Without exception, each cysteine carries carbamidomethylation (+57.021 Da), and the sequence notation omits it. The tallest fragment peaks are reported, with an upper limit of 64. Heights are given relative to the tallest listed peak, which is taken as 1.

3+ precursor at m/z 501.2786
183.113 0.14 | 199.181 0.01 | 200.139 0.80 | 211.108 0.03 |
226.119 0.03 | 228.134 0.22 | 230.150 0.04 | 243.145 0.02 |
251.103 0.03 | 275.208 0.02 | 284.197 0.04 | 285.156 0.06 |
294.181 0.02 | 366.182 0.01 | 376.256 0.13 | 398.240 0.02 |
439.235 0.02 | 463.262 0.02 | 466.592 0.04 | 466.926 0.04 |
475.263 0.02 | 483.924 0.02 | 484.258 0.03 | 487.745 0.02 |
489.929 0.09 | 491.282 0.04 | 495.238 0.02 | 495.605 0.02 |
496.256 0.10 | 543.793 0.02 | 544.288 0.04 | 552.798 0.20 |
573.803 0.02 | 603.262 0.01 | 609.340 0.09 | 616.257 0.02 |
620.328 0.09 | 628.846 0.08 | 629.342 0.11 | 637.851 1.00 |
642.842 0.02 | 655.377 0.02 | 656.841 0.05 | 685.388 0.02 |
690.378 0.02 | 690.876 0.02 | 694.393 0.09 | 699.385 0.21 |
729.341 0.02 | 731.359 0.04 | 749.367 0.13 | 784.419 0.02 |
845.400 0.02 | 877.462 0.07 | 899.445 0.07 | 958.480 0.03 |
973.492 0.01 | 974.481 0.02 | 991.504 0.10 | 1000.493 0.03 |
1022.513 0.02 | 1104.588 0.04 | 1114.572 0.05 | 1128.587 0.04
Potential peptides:
1. NLGLLNKEEDTKK | confident, 99%
PTMs: none | Formula: C64H112N18O23 | Matched intensity: 77% | Backbone bonds with an ion: 11 of 12 | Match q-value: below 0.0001 | Protein: NADH dehydrogenase [ubiquinone] iron-sulfur protein 5 (CTHT_0065020, G0SG48) | Location: 87-99 | Species: Chaetomium thermophilum | Measured neutral mass: 1500.814 Da | Residues whose order the peaks leave open: none
Identified fragments:
mz,ion
200.139,a2+
211.108,b2-NH3+
228.134,b2+
230.150,internal TK
243.145,internal NK
275.208,y2+
284.197,internal LGL
285.156,b3+
366.182,y6-H2O++
376.256,y3+
398.240,b4+
439.235,y7++
463.262,y12+++
487.745,y8-NH3++
491.282,y4+
495.605,parent-NH3+++
496.256,y8++
543.793,y9-H2O++
544.288,y9-NH3++
552.798,y9++
609.340,y10++
620.328,y5+
628.846,y11-H2O++
629.342,y11-NH3++
637.851,y11++
685.388,y12-H2O++
694.393,y12++
731.359,y6-H2O+
749.367,y6+
877.462,y7+
973.492,y8-H2O+
974.481,y8-NH3+
991.504,y8+
1104.588,y9+

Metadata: The sample under study is from Thermochaetoides thermophila. Mitochondrial complex I was purified from the thermophilic fungus Chaetomium thermophilum for a cryo-EM structure study. A single proteomic run checks the protein composition of the purified complex. Recorded for this sample: material: purified mitochondrial complex I. Proteins were subjected to digestion with trypsin. Instrument: Orbitrap Fusion Lumos (fragmentation by HCD).